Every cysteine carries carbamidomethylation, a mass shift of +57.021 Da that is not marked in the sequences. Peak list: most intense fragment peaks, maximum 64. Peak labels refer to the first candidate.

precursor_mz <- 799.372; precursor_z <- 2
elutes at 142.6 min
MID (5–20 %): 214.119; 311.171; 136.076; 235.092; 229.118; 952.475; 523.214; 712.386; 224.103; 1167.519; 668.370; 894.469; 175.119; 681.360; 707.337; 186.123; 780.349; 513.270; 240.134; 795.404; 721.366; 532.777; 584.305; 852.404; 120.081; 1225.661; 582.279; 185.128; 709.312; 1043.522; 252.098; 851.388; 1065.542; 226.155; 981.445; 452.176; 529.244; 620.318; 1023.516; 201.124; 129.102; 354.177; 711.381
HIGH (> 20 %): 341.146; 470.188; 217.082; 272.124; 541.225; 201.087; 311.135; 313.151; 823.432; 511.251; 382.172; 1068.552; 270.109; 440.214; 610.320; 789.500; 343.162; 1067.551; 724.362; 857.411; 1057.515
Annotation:
ion	m/z
b4	341.146
b5	470.188
y2-18	217.082
int AAE	272.124
b6	541.225
a4	313.151
int PAAAEA	511.251
b3	270.109
int PAAAE	440.214
int NVE	343.162
y11	1057.515
int AAA	214.119
int APAA	311.171
y2	235.092
b6-18	523.214
b9	780.349
int APA	240.134
b8	709.312
b3-18	252.098
b10	851.388
b5-18	452.176
Ranked matches:
  [Gln->pyro-Glu]-QSAAEAPAAAEAVNVES (confidence 0.99)
Molecular formula: C66H104N18O28; Calculated monoisotopic mass: 1596.7267 Da; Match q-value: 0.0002

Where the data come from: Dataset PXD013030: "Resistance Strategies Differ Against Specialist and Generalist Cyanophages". Digestion of the proteins employed trypsin. Mass spectrometer Q Exactive, fragmentation HCD.